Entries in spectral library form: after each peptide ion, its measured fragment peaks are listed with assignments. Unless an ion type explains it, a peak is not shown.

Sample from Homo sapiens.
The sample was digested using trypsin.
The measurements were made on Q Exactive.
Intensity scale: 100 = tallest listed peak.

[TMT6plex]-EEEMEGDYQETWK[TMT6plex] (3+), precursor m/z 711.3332
    136.076 100 "Y immonium"
    159.092 15 "W immonium"
    230.170 52 "whole tag"
    331.218 8 "a1"
    359.212 15 "b1"
    376.275 77 "y1"
    460.260 5 "a2"
    488.254 20 "b2"
    562.354 39 "y2"
    589.302 15 "a3"
    617.297 58 "b3"
    663.402 25 "y3"
    748.337 27 "b4"
    774.435 7 "y4-H2O"
    792.444 12 "y4"
    849.388 6 "a5"
    877.379 17 "b5"
    1049.427 47 "b7"
How sure: 99%